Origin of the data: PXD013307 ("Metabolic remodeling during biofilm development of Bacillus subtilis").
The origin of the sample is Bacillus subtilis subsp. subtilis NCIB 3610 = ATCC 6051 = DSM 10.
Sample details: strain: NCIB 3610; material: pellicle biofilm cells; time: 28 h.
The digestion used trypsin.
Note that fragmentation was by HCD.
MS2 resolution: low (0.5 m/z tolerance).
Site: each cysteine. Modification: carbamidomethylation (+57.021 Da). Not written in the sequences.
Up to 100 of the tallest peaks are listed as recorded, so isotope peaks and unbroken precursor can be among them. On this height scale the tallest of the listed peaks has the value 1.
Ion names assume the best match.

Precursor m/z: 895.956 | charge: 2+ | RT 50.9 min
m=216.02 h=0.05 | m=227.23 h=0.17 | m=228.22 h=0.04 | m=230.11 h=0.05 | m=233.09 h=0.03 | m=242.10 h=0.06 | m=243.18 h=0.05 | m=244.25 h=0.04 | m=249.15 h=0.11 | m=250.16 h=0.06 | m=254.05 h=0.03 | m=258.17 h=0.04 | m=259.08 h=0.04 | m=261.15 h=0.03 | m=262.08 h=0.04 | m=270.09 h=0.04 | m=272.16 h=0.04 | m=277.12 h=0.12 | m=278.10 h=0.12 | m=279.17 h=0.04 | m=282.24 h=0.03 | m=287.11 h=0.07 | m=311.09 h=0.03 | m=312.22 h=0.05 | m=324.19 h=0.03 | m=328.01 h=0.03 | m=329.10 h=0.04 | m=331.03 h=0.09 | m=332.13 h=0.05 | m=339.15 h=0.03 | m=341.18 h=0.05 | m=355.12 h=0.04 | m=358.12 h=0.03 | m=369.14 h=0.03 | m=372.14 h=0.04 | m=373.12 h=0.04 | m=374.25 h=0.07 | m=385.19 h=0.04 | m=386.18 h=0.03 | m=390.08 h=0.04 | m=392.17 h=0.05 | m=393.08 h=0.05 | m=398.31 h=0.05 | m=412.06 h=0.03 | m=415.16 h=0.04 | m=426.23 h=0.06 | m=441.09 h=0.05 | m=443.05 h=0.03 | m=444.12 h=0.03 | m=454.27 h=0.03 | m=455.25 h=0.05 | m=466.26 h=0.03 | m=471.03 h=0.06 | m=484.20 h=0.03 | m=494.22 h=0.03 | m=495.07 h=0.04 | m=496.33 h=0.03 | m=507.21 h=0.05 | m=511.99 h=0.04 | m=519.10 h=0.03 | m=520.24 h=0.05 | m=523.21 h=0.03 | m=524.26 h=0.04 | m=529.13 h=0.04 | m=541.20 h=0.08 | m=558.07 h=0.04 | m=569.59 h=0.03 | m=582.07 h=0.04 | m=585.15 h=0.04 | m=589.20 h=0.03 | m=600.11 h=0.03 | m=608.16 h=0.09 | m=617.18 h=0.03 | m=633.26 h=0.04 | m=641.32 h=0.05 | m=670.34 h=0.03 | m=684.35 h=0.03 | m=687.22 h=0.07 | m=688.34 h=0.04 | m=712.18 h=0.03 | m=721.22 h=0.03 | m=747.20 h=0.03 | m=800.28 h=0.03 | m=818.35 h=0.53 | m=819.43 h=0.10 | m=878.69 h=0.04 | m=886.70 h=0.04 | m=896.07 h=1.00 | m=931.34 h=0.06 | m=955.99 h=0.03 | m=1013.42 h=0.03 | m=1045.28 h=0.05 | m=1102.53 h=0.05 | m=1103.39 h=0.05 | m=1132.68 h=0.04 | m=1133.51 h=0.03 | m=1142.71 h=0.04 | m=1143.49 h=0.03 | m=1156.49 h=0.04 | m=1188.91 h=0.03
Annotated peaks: 507.21 is y(4); 608.16 is y(5) +T; 721.22 is y(6) +L; 818.35 is y(7) +P; 931.34 is y(8) +I; 1045.28 is y(9) +N; 227.23 is b(2) +LL; 374.25 is b(3) +F; 261.15 is y(2)-17; 800.28 is y(7)-18; 1156.49 is y(10)-17; 600.11 is b(5)-18; 819.43 is y(7) M+1
Shortlist: {"LLFEDQNIPLTNDMK": "confident, 99%"}
Mods: none; Elemental formula: C79H127N19O26S; Matched intensity: 21%; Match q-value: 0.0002; Protein match: Putative HAD-hydrolase YfnB (yfnB, O06480); Location: 28-42; Organism: Bacillus subtilis; Observed mass: 1789.897 Da; Order not fixed by the main ion series: E4-Q6, N12-K15